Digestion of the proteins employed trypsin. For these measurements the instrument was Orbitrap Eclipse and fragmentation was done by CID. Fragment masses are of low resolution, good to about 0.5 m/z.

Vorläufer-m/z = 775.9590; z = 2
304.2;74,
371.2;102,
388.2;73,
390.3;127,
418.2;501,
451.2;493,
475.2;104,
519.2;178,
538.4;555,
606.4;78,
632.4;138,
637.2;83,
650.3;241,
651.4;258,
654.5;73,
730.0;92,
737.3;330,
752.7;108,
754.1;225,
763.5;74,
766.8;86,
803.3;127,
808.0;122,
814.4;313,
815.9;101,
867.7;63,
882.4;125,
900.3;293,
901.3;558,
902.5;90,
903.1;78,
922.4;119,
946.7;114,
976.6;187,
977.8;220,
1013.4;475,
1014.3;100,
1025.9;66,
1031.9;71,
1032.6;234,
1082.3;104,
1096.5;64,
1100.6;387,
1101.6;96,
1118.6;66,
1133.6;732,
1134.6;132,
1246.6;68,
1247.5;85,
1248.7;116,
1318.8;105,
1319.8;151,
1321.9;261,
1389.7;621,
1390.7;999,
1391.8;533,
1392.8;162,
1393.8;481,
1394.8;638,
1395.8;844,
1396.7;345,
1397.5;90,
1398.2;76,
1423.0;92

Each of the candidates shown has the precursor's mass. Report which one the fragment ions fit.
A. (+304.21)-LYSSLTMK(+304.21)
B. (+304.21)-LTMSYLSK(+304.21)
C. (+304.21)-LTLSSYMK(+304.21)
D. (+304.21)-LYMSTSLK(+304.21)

Candidate B. Totals of matched b and y ions: 4 for A, 14 for B, 7 for C and 7 for D.

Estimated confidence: 0.99
Assignments: 390.3 [a(1)]; 418.2 [b(1)]; 451.2 [y(1)]; 519.2 [b(2)]; 538.4 [y(2)]; 632.4 [b(3)-H2O]; 650.3 [b(3)]; 651.4 [y(3)]; 737.3 [b(4)]; 766.8 [prec-H2O(2+)]; 814.4 [y(4)]; 882.4 [b(5)-H2O]; 900.3 [b(5)]; 901.3 [y(5)]; 902.5 [y(5) iso1]; 1013.4 [b(6)]; 1014.3 [b(6) iso1]; 1032.6 [y(6)]; 1100.6 [b(7)]; 1101.6 [b(7) iso1]; 1133.6 [y(7)]; 1134.6 [y(7) iso1]